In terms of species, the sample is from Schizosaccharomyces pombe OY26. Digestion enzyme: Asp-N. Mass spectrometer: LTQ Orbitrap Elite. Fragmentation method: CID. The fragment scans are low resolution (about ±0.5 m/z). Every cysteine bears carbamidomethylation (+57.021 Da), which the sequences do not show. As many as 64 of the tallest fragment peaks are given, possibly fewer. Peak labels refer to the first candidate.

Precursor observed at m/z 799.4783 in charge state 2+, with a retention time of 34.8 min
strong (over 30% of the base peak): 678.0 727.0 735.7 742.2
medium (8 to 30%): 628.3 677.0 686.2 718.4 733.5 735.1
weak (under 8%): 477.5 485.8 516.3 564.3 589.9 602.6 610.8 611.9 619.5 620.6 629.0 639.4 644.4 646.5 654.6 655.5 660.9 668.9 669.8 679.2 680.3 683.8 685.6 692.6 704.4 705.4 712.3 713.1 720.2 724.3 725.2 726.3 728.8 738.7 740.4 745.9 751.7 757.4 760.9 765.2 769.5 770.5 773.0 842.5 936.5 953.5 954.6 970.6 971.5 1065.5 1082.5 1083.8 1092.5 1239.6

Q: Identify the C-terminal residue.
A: That is lysine (K).

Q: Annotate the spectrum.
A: y4 at 516.3; y5 +K at 644.4; y8 +GLR at 970.6; y13 2+ at 742.2; b6 at 628.3; b9 +GLR at 954.6; b12 2+ +KRN at 677.0; b9-H2O at 936.5; y8 iso1 at 971.5

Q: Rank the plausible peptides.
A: DVKGVEGLRKRNVK
Probability: 99%
Next best: none

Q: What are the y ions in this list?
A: y4, y5, y8 and y13.

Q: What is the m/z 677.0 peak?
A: The peak at m/z 677.0 is assigned to b12 2+, which represents the first 12 residues (DVKGVEGLRKRN), charge 2+.

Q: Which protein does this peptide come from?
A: Uncharacterized zinc transporter P8A3.03 (SPAP8A3.03, Q9UT11), residues 254 to 267.